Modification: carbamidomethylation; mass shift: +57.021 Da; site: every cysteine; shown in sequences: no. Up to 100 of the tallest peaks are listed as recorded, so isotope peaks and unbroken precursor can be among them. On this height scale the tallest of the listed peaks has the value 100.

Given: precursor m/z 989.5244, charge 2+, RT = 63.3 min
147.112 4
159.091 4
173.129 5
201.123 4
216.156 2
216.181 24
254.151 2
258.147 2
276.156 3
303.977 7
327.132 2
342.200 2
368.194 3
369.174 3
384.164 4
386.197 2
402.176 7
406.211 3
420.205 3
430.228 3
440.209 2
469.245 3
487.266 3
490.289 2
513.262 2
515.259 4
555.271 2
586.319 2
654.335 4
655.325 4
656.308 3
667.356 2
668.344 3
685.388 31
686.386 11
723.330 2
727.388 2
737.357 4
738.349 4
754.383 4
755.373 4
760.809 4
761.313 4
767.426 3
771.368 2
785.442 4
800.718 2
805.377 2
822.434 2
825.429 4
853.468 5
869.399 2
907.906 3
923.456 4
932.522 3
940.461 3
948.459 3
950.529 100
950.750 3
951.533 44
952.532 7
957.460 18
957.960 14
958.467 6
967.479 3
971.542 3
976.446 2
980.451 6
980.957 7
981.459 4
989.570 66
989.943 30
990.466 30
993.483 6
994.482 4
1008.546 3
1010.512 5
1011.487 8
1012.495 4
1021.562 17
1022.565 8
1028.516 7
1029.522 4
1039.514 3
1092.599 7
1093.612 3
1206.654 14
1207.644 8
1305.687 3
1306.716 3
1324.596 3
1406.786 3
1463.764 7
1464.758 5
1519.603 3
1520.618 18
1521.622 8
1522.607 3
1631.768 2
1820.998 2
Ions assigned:
| m/z | ion |
|---|---|
| 147.112 | y1 |
| 159.091 | imm. W |
| 173.129 | int(TV-CO) |
| 201.123 | int(TV) |
| 384.164 | b3-H2O |
| 402.176 | b3 |
| 487.266 | a4 |
| 515.259 | b4 |
| 655.325 | b6-H2O |
| 656.308 | b6-NH3 |
| 685.388 | y7 |
| 686.386 | y7 M+1 |
| 754.383 | b7-H2O |
| 755.373 | b7-NH3 |
| 853.468 | y9 |
| 869.399 | b8-NH3 |
| 932.522 | y10-H2O |
| 940.461 | b9-NH3 |
| 950.529 | y10 |
| 951.533 | y10 M+1 |
| 952.532 | y10 M+2 |
| 957.460 | b9 |
| 958.467 | b9 M+1 |
| 1010.512 | b10-H2O |
| 1011.487 | b10-NH3 |
| 1012.495 | b10-NH3 M+1 |
| 1021.562 | y11 |
| 1022.565 | y11 M+1 |
| 1028.516 | b10 |
| 1029.522 | b10 M+1 |
| 1092.599 | y12 |
| 1093.612 | y12 M+1 |
| 1206.654 | y13 |
| 1463.764 | y16 |
| 1464.758 | y16 M+1 |
Match: WTNLGTVNAAPPAPPSTGVK (near certain)
PTMs: none | Precursor mass error: +1.1 ppm | Intensity explained: 49% | Cleavages seen: 9 of 19 | From protein: Amyloid beta A4 precursor protein-binding family B member 1-interacting protein (APBB1IP, Q3MHM0) | Residues: 438-457 | Protein's organism: Bos taurus | Order not shown by the fragments: W1-N3, G5-V7, P12-A13, P14-V19

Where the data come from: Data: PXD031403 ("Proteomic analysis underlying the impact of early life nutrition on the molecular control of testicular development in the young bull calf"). The origin of the sample is Bos taurus. Recorded for this sample: material: testes parenchyma. The proteins underwent trypsin digestion. Instrument = Q Exactive; fragmentation = HCD.